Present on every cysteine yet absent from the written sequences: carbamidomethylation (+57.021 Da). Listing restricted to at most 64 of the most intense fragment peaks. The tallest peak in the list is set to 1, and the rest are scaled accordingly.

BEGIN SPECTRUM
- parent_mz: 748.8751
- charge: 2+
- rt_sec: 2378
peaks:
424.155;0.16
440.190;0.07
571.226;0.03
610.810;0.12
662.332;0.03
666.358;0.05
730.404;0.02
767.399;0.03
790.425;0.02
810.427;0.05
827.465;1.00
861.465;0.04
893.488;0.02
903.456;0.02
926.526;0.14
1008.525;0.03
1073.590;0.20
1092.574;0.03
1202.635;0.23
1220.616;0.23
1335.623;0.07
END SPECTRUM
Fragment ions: y6 730.404, y7 +P 827.465, y8 +V 926.526, y9 +F 1073.590, y10 +E 1202.635, b3 +MYE 424.155, b4 +F 571.226, y7-17 810.427
Candidate: MYEFVPWNGVVR, probability 90%
Elemental formula: C71H101N17O17S | Precursor error: +5.0 ppm | Cleavages seen: 5 of 11 | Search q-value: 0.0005 | Precursor neutral mass: 1495.736 Da | Stretches of unproven order: M1-Y2, W7-R12

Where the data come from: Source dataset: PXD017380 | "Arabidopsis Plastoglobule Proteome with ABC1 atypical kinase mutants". The origin of the sample is Arabidopsis thaliana. Protein digestion was performed with trypsin. These spectra were measured on Q Exactive.